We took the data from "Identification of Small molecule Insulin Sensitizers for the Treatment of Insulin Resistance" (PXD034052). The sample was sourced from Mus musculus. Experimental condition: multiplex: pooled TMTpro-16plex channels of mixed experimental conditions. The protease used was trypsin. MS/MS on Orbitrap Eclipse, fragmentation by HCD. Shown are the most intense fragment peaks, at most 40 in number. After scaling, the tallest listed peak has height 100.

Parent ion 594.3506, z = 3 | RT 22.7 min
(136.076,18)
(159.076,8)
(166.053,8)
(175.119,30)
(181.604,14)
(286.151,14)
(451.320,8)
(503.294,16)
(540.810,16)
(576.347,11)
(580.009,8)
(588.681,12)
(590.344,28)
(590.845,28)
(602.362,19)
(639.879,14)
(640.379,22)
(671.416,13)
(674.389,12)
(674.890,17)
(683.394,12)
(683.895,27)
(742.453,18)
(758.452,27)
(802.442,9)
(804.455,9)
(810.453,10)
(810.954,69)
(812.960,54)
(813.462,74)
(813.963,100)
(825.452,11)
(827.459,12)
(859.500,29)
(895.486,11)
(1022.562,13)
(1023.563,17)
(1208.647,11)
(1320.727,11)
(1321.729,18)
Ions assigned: 136.076 is imm. Y; 175.119 is y1; 286.151 is y2-17; 503.294 is y4; 540.810 is b7^2+; 590.344 is b8^2+; 590.845 is b8^2+ 13C; 602.362 is y5; 639.879 is b9^2+; 640.379 is b9^2+ 13C; 671.416 is b3-17; 674.389 is b10-18^2+; 674.890 is b10-18^2+ 13C; 683.394 is b10^2+; 742.453 is b4-17; 758.452 is y7; 859.500 is y8; 1022.562 is y9; 1023.563 is y9 13C; 1320.727 is y12
Putative peptide: (+304.21)-RLNAYTGVVSLQR - firm
PTMs: a TMTpro tag on the N-terminus
Chemical formula: C72[13C]7H134N22[15N]2O22
Monoisotopic mass: 1780.0280 Da
Error: +1.1 ppm
Share of listed intensity explained: 43%
Bonds covered: 9 of 12
Order taken from the database: L2-A4, L11-Q12